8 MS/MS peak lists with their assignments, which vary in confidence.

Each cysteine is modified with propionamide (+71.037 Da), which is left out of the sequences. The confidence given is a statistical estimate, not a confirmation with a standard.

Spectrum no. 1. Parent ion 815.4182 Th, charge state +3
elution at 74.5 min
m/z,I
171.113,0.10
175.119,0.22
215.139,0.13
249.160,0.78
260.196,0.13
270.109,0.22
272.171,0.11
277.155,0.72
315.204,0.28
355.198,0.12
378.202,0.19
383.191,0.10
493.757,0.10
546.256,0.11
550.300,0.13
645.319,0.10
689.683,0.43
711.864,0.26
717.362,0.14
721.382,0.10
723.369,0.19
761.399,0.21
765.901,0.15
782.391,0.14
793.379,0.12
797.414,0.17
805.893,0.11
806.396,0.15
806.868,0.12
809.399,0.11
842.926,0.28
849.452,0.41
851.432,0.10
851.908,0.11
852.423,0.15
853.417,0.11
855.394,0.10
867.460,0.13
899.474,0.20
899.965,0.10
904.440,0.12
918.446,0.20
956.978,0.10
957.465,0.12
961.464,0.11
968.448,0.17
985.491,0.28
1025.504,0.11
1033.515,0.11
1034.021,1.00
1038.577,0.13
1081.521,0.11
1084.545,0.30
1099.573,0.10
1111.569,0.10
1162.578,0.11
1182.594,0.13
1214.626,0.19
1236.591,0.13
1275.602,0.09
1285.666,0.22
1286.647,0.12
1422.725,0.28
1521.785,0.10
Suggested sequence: YLTPGDIYVHADLHGATSCVIK (prob. 99%)
Formula: C110H170N28O33S
Backbone bonds with an ion: 15 of 21
Observed mass: 2443.233 Da
Peak annotations:
| m/z | ion |
|---|---|
| 215.139 | LT internal |
| 249.160 | a2 |
| 260.196 | y2 |
| 270.109 | PGD internal |
| 277.155 | b2 |
| 378.202 | b3 |
| 383.191 | PGDI internal |
| 493.757 | y9(2+) |
| 546.256 | PGDIY internal |
| 550.300 | y10(2+) |
| 689.683 | y19(3+) |
| 711.864 | y13(2+) |
| 721.382 | y6 |
| 723.369 | y20(3+) |
| 761.399 | y14(2+) |
| 809.399 | p-H2O(3+) |
| 842.926 | y15(2+) |
| 849.452 | y8 |
| 853.417 | b16-H2O(2+) |
| 899.474 | y16(2+) |
| 956.978 | y17(2+) |
| 985.491 | y18(2+) |
| 1025.504 | y19-NH3(2+) |
| 1034.021 | y19(2+) |
| 1084.545 | y20(2+) |
| 1214.626 | y11 |
| 1285.666 | y12 |
| 1422.725 | y13 |
| 1521.785 | y14 |

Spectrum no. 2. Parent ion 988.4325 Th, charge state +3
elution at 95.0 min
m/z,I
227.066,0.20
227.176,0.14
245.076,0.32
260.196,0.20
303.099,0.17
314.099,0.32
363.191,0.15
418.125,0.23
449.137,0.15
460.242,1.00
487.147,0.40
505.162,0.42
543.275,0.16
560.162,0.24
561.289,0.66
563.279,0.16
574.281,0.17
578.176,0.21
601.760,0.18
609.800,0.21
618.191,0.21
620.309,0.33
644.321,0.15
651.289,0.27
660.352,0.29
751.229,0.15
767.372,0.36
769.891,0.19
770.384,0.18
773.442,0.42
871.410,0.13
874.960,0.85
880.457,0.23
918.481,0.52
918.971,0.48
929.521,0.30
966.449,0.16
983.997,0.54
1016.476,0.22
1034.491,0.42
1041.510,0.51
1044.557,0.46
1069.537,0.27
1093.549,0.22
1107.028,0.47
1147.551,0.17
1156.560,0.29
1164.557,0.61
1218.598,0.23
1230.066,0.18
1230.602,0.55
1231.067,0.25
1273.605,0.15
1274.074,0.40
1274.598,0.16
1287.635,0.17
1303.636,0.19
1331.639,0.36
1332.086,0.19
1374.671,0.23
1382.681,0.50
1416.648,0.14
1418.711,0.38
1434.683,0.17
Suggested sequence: [+42.0106]-MEDSMDMDMSPLRPQNYLFGCELK (prob. 99%)
Formula: C125H195N31O42S5
Backbone bonds with an ion: 16 of 23
Observed mass: 2962.276 Da
Peak annotations:
| m/z | ion |
|---|---|
| 260.196 | y2 |
| 303.099 | b2 |
| 418.125 | b3 |
| 449.137 | DSMD internal |
| 487.147 | b4-H2O |
| 505.162 | b4 |
| 563.279 | y4 |
| 618.191 | b5-H2O |
| 620.309 | y5 |
| 751.229 | b6 |
| 767.372 | y6 |
| 769.891 | y12(2+) |
| 874.960 | y14(2+) |
| 880.457 | y7 |
| 918.481 | y15(2+) |
| 983.997 | y16(2+) |
| 1041.510 | y17(2+) |
| 1107.028 | y18(2+) |
| 1164.557 | y19(2+) |
| 1230.066 | y20(2+) |
| 1273.605 | y21(2+) |
| 1382.681 | y11 |

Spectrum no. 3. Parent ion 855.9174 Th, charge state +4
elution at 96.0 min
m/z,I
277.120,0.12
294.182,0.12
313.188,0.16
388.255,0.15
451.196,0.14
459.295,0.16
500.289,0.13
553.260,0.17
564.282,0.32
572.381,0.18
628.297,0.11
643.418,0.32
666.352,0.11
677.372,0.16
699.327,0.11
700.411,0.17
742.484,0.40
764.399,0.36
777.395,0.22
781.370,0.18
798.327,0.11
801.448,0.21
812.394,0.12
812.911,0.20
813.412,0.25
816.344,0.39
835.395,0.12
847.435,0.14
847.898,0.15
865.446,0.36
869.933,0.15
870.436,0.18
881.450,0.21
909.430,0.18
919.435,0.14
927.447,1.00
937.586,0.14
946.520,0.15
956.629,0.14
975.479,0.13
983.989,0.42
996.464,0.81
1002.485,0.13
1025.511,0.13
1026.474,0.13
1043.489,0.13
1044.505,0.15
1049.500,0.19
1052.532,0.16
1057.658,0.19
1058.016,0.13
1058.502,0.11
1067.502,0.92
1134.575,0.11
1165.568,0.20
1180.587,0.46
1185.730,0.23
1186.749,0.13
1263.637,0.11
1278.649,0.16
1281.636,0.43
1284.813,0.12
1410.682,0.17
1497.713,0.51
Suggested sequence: LADQCTGLQGFLVFHSFGGGTGSGFTSLLM[+15.9949]ER (prob. 90%)
Formula: C151H230N40O47S2
Backbone bonds with an ion: 8 of 31
Observed mass: 3419.640 Da
Peak annotations:
| m/z | ion |
|---|---|
| 451.196 | y3 |
| 500.289 | y4-CH4SO |
| 564.282 | y4 |
| 677.372 | y5 |
| 764.399 | y6 |
| 801.448 | y7-CH4SO |
| 847.435 | y7-H2O |
| 865.446 | y7 |
| 1002.485 | y19(2+) |
| 1025.511 | b19(2+) |
| 1043.489 | y20-NH3(2+) |
| 1052.532 | y9-NH3 |
| 1058.502 | b10 |
| 1410.682 | y14-H2O |

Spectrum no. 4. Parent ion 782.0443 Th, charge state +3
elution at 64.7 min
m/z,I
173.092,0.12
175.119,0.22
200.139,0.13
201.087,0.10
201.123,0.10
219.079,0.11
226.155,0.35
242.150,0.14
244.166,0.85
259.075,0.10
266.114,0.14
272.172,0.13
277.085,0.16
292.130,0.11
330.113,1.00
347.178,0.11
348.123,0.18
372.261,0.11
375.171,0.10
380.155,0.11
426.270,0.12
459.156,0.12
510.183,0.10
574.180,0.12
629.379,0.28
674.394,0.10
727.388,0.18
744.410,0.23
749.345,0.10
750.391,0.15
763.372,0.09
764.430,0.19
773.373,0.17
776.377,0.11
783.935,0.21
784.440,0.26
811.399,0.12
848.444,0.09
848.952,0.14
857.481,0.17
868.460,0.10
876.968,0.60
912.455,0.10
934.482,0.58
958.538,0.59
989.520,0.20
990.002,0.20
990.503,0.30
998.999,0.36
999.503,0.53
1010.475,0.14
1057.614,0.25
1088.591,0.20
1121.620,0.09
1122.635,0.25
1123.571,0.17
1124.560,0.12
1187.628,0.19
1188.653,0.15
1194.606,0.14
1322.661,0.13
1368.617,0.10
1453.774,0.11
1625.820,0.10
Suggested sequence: no reliable match
Observed mass: 2343.111 Da

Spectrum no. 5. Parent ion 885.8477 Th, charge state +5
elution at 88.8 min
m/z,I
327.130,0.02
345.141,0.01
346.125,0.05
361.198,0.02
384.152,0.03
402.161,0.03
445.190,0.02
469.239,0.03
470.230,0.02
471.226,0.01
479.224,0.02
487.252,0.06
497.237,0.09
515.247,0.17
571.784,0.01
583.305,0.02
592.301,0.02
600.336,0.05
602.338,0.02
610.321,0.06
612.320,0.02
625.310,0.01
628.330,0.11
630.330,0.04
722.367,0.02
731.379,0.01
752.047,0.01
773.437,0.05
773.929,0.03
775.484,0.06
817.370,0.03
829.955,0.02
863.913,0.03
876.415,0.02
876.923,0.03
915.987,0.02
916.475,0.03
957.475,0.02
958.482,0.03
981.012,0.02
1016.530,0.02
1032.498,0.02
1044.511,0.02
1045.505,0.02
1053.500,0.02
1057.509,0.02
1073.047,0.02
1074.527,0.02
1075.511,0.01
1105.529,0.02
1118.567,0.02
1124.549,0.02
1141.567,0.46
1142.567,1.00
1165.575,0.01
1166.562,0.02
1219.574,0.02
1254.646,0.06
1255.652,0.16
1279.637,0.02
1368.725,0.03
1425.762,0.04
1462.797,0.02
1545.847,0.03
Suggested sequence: none found
Observed mass: 4424.202 Da

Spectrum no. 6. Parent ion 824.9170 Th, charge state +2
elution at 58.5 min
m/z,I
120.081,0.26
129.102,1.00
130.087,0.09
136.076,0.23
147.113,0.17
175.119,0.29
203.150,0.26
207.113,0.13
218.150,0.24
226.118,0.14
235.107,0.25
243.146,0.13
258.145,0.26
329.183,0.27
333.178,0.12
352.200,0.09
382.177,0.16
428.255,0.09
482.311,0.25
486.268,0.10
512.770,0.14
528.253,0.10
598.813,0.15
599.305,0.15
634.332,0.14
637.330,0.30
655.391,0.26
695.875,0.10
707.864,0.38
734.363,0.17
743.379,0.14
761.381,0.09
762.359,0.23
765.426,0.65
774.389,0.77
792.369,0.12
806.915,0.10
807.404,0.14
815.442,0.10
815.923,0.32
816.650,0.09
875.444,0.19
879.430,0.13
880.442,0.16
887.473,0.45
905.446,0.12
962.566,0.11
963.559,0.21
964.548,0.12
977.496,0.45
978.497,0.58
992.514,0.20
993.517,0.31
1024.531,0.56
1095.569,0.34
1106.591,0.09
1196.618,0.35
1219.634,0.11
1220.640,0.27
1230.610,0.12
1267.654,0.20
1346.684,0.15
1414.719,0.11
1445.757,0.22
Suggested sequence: unassigned
Observed mass: 1647.819 Da

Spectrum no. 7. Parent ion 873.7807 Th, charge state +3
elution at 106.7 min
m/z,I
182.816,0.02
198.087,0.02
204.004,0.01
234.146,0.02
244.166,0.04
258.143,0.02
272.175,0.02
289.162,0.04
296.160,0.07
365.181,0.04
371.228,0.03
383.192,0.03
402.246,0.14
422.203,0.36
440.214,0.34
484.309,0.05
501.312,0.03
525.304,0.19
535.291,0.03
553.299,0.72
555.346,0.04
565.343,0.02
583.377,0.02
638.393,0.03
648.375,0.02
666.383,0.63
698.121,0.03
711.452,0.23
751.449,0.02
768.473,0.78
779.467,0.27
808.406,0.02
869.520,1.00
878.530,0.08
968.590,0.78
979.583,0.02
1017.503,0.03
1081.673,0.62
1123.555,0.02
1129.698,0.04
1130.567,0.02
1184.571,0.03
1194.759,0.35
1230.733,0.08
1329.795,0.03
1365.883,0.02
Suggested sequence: unknown
Observed mass: 2618.320 Da

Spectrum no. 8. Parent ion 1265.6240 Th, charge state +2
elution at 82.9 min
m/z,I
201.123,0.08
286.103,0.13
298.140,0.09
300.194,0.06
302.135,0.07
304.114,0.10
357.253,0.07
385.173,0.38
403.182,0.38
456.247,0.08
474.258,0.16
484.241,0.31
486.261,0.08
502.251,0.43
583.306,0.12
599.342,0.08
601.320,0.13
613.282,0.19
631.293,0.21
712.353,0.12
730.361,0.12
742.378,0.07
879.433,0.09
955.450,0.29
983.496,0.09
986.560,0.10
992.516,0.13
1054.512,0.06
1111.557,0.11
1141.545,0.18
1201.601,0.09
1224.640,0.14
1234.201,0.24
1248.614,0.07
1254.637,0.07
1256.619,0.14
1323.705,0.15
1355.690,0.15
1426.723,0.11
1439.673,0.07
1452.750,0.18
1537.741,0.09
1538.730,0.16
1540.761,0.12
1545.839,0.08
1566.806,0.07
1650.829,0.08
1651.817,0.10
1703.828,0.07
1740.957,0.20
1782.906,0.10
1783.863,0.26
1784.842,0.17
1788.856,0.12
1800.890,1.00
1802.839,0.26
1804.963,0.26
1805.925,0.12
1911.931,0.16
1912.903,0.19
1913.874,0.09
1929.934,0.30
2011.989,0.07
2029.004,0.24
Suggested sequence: TVVDSEGRTETTVTRHEADSSPR (prob. 55%)
Observed mass: 2529.233 Da
Peak annotations:
| m/z | ion |
|---|---|
| 201.123 | b2 |
| 300.194 | b3 |
| 302.135 | VDS internal |
| 474.258 | a5 |
| 484.241 | b5-H2O |
| 502.251 | b5 |
| 613.282 | b6-H2O |
| 631.293 | b6 |
| 730.361 | b14-NH3(2+) |
| 1054.512 | y9 |
| 1254.637 | y11 |
| 1256.619 | p-H2O(2+) |
| 1355.690 | y12 |
| 1439.673 | y13-NH3 |
| 2011.989 | y18-NH3 |
| 2029.004 | y18 |

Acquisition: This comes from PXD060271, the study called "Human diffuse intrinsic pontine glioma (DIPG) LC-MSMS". Organism(s): Homo sapiens. Proteins were digested with trypsin. Spectra were recorded on Q Exactive HF using HCD fragmentation.